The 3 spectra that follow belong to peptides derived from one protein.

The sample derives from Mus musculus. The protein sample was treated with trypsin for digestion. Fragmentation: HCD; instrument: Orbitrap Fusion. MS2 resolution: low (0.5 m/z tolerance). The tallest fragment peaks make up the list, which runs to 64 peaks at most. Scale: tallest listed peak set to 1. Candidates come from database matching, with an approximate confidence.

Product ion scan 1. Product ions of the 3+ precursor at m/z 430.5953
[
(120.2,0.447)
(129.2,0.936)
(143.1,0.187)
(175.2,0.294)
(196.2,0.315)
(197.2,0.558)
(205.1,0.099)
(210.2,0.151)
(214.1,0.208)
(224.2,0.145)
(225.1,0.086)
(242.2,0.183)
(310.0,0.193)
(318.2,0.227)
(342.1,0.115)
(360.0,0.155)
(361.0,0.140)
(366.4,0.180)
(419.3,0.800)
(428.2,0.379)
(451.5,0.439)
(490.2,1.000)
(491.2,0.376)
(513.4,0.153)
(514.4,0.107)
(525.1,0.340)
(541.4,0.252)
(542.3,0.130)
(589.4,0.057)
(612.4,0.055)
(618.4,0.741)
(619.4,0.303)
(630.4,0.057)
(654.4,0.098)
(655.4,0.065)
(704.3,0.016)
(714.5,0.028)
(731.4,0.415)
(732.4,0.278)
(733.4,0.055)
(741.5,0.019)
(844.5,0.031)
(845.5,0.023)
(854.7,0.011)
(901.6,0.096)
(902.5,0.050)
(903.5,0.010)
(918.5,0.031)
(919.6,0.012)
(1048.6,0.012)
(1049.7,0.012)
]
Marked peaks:
y1	175.2
y3	419.3
y3++	210.2
y4	490.2
y5	618.4
y5++	310.0
y6	731.4
y6++	366.4
y7	844.5
y8	901.6
y8++	451.5
y9	1048.6
y9++	525.1
b2	242.2
y6-NH3	714.5
b2-H2O	224.2
b4-H2O	428.2
b5-H2O	541.4
b6-H2O	654.4
a2	214.1
immonium F	120.2
y4 M+1	491.2
y5 M+1	619.4
y8 M+1	902.5
Sequences that fit: {"QIFGILKAPFR": "99%"}

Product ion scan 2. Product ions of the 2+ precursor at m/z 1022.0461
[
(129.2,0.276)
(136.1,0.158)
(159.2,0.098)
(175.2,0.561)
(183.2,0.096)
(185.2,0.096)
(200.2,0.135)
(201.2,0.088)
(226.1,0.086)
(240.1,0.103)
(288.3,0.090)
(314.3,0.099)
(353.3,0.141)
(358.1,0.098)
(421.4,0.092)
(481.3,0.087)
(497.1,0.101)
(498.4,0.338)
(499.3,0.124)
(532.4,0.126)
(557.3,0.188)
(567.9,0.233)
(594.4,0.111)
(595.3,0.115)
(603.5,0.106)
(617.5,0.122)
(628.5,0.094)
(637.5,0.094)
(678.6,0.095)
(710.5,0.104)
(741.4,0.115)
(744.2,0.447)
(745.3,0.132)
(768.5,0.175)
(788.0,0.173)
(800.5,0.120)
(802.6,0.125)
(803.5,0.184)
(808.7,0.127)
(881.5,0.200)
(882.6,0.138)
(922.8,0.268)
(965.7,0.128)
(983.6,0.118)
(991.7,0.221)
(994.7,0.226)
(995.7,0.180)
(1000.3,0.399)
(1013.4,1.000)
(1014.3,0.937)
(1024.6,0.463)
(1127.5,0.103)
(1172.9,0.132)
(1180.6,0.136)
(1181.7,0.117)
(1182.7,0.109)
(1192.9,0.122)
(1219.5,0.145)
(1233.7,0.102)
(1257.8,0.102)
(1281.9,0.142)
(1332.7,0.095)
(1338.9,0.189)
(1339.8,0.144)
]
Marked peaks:
y1	175.2
y2	288.3
y4	498.4
y12++	678.6
y13++	744.2
y14++	808.7
y16++	922.8
b2	200.2
b3	314.3
b5	557.3
y4-NH3	481.3
y5-NH3	637.5
y6-NH3	768.5
y7-NH3	881.5
y8-NH3	994.7
y12-NH3	1338.9
b2-NH3	183.2
b11-H2O	1127.5
precursor-H2O++	1013.4
y4 M+1	499.3
y7-NH3 M+1	882.6
y8-NH3 M+1	995.7
y12-NH3 M+1	1339.8
Sequences that fit: {"AQNNEMGTSVLIMRPILR": "99%"}

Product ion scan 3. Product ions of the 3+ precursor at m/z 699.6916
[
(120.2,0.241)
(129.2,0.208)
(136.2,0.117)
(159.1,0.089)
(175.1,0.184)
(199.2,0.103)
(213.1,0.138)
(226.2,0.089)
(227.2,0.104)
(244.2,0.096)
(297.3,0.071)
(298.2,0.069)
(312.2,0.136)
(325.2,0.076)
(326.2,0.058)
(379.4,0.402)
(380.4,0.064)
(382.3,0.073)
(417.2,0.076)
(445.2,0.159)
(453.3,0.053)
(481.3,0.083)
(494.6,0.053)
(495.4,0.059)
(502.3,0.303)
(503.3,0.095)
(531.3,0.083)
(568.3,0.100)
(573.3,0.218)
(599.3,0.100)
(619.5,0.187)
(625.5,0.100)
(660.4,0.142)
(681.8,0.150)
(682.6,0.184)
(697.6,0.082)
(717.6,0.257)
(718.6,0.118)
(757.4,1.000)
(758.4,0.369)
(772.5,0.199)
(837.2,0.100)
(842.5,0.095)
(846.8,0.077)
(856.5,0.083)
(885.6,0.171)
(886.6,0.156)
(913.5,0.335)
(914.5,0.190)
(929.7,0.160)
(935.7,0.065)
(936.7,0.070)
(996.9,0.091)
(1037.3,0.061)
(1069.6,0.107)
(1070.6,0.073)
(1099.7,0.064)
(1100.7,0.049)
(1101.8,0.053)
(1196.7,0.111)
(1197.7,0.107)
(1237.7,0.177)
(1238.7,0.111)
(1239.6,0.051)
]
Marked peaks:
y1	175.1
y4	531.3
y5	660.4
y6	757.4
y6++	379.4
y7	856.5
y8	913.5
y10	1069.6
y12	1237.7
y12++	619.5
b2	199.2
b3	298.2
b4	445.2
b5	502.3
b6	573.3
b9-H2O	842.5
a4	417.2
immonium F	120.2
b5 M+1	503.3
y6 M+1	758.4
y8 M+1	914.5
y10 M+1	1070.6
y12 M+1	1238.7
Sequences that fit: {"(pyro)-QSVFGASSLPAGVGVPEQLDR": "99%"}

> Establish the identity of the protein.
Inositol 1,4,5-trisphosphate-gated calcium channel ITPR3 (Itpr3, P70227).